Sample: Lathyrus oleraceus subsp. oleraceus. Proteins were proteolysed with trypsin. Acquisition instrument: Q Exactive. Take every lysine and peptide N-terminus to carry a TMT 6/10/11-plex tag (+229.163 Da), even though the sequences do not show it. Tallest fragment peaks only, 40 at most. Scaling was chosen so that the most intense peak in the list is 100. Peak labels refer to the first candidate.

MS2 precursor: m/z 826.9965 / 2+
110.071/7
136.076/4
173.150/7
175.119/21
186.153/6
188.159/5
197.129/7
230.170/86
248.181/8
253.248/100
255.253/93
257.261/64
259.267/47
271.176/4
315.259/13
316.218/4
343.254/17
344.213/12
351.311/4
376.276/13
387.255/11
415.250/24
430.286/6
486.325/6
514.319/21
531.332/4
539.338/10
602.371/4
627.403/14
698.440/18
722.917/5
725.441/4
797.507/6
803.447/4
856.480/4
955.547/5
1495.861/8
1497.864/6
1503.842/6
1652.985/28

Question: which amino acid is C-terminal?
Residue: lysine (K).

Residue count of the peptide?
Residue count: 11.

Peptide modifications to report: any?
Nope.

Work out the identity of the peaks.
376.28: y1, 539.34: y2, 725.44: y4, 856.48: y5, 955.55: y6, 344.21: b1, 415.25: b2, 514.32: b3, 627.40: b4, 698.44: b5, 797.51: b6, 316.22: a1, 387.26: a2, 486.33: a3, 1652.99: precursor, 136.08: immonium Y, 230.17: cleaved tag

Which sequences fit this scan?
NAVLAVMSVYK, 99%

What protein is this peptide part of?
Coatomer subunit beta (KIW84_076892, A0A9D4VXQ5, Pisum sativum), residues 150 to 160.

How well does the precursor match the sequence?
Calculation gives m/z 826.9941, hence an error of +2.9 ppm.

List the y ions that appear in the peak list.
y1, y2, y4, y5 and y6.

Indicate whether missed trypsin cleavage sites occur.
There are none.